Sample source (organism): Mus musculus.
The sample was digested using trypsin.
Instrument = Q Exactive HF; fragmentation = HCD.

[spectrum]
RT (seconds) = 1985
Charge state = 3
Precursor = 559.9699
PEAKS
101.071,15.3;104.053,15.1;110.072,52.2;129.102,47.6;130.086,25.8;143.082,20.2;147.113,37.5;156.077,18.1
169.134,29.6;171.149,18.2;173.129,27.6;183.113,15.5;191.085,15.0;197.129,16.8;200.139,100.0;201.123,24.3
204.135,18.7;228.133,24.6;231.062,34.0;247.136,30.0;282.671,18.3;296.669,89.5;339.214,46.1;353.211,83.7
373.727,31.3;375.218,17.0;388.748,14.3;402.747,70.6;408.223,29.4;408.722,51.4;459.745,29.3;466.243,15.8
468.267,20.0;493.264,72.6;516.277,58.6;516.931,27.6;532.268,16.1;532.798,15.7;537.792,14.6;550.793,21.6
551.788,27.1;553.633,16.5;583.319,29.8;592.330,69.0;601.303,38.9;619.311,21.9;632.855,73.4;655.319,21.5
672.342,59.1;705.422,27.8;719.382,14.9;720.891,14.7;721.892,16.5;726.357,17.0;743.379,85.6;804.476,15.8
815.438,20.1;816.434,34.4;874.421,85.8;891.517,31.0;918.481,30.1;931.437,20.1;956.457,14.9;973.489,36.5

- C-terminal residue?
  Asparagine, i.e. N.

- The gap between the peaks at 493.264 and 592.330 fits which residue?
  The match is valine (V): gap 99.066, residue mass 99.068.

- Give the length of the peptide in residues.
  Its length is 15 residues.

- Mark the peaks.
  y5 601.303, y6 672.342, y7 743.379, y8 874.421, y9 973.489, b4 493.264, b4²⁺ 247.136, b5 592.330, b5²⁺ 296.669, b6 705.422, b6²⁺ 353.211, b7 804.476, b7²⁺ 402.747, b8²⁺ 468.267, y6-NH3 655.319, y7-NH3 726.357, y9-NH3 956.457, a1 101.071, internal AA 143.082, Imm-M 104.053, Imm-H 110.072

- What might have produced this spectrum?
  1. QRAHVIVMAATNRPN (confident, 99%)

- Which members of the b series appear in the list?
  b4, b5, b6, b7 and b8.

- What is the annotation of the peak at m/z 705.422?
  m/z 705.422, ion b6, the first 6 residues (QRAHVI), charge 1+.